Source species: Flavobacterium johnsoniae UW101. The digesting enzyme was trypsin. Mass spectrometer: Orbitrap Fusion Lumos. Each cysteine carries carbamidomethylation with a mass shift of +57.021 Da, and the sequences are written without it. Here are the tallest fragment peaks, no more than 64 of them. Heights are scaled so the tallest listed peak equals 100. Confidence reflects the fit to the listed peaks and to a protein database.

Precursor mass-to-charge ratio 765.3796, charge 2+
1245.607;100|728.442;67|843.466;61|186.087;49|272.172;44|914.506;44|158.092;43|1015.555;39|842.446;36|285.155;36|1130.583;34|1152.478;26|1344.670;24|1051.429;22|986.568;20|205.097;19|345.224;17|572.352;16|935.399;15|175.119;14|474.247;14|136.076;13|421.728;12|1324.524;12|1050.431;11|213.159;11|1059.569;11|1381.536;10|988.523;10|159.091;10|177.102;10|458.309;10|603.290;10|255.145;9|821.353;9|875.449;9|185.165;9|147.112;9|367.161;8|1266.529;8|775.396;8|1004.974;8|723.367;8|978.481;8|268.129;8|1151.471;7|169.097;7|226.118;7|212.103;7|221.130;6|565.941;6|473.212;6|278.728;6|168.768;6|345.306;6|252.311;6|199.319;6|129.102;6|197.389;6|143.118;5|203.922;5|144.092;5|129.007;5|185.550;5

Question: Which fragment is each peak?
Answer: a2 (158.092), y1 (175.119), b2 (186.087), b3-NH3 (268.129), b3 (285.155), y3 (345.224), y4 (458.309), y5 (572.352), y7 (728.442), y8 (843.466), y9 (914.506), y10 (1015.555), y11 (1130.583), y12 (1245.607), y13 (1344.670)

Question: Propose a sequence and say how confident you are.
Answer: NAVDDTADGVNIGLR - 99%

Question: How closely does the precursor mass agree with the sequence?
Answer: Compared with the calculated m/z (765.3814), the error amounts to -2.3 ppm.

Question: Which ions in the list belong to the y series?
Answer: y1, y3, y4, y5, y7, y8, y9, y10, y11, y12 and y13.

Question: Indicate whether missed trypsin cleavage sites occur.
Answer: None present.